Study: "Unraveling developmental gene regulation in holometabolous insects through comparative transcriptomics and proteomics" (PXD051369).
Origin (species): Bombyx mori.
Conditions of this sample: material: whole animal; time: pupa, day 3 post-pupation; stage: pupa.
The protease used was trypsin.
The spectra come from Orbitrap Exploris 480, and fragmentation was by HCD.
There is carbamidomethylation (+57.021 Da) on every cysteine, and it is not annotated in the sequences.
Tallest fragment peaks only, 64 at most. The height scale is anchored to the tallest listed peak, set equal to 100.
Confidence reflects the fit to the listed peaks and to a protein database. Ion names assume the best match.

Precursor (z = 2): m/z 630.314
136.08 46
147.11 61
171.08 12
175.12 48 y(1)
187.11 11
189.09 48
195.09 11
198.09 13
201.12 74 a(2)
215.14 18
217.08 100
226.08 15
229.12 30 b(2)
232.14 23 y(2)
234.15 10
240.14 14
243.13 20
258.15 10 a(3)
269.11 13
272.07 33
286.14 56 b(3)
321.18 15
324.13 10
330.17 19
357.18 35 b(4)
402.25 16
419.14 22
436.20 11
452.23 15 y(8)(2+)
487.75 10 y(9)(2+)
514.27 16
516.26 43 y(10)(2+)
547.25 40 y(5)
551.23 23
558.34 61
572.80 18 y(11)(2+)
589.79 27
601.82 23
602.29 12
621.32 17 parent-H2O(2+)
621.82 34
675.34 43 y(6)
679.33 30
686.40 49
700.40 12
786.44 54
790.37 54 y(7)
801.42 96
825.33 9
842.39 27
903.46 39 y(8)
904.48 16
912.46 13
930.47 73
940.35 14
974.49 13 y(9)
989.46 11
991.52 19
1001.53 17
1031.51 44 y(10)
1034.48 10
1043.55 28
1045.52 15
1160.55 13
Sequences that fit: {"DLGALDKGEEGR": 0.99}
PTMs: none; Elemental formula: C51H86N16O21; Theoretical neutral mass: 1258.6153 Da; Bonds covered: 9 of 11; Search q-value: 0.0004; From protein: NADP-dependent oxidoreductase domain-containing protein (A0A8R2AHP3); Protein positions: 293-304; Precursor neutral mass: 1258.613 Da; Order not shown by the fragments: G8-E10